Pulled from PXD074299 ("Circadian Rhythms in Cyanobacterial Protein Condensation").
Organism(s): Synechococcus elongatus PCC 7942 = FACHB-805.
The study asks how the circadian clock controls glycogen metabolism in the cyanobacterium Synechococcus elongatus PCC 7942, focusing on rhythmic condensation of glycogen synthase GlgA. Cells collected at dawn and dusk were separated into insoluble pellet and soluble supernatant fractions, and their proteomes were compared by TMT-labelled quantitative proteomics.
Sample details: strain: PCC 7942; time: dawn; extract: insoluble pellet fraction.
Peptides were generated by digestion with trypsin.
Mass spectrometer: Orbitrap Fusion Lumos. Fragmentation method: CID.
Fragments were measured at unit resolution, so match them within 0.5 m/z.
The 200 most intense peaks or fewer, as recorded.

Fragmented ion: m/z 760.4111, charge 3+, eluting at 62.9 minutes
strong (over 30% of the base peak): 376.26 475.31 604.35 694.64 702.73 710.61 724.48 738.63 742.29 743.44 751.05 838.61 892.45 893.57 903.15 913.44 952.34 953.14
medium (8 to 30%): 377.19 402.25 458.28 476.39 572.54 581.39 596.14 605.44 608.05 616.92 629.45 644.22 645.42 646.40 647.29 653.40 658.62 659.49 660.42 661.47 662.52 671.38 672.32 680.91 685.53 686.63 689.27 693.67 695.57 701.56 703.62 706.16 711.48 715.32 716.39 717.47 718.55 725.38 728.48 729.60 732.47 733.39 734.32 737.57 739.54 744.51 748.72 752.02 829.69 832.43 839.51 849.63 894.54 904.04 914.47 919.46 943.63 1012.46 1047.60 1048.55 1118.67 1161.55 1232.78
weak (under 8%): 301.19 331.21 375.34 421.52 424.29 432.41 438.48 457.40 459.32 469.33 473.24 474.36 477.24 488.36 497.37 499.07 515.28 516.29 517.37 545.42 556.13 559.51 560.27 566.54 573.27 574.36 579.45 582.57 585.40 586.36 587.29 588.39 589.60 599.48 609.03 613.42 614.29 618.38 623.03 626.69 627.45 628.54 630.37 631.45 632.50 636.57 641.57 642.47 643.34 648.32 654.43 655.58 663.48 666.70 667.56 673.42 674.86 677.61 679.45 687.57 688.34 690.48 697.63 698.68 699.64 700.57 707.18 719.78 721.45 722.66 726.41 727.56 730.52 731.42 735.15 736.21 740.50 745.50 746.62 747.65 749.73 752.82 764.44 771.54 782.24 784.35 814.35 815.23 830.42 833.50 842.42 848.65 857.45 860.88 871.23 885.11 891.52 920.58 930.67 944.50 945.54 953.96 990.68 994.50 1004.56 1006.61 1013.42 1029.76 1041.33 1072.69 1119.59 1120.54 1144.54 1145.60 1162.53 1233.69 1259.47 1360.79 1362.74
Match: (tmt)-GTSSTTQPTAAGASDLEVK(tmt)
Confidence in the match: very strong
Modified residues: a TMT 6/10/11-plex tag on the N-terminus and a TMT 6/10/11-plex tag on K19
Elemental formula: C90[13C]8H165N23[15N]2O36
Monoisotopic mass: 2278.2058 Da
Intensity explained: 36%
Bond coverage: 10 of 18
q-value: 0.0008
Specificity: one end was not made by the enzyme
Residues the ladder does not order: G1-T6, P8-A10, G12-A13
Peak identities:
m/z 376.26: y1
m/z 377.19: y1 13C
m/z 458.28: y2-17
m/z 475.31: y2
m/z 476.39: y2 13C
m/z 581.39: b10^2
m/z 604.35: y3
m/z 605.44: y3 13C
m/z 616.92: b11^2
m/z 645.42: b12^2 or b5-18
m/z 680.91: b13^2
m/z 694.64: y12^2
m/z 715.32: b14-18^2
m/z 717.47: y4
m/z 718.55: y4 13C
m/z 724.48: b14^2
m/z 764.44: b6
m/z 832.43: y5
m/z 833.50: y5 13C
m/z 838.61: b16^2
m/z 892.45: b7
m/z 893.57: b7 13C
m/z 903.15: y16^2 or b17^2
m/z 919.46: y6
m/z 920.58: y6 13C
m/z 943.63: b18-18^2
m/z 952.34: b18^2
m/z 1047.60: y8
m/z 1048.55: y8 13C
m/z 1118.67: y9
m/z 1119.59: y9 13C
m/z 1161.55: b10
m/z 1162.53: b10 13C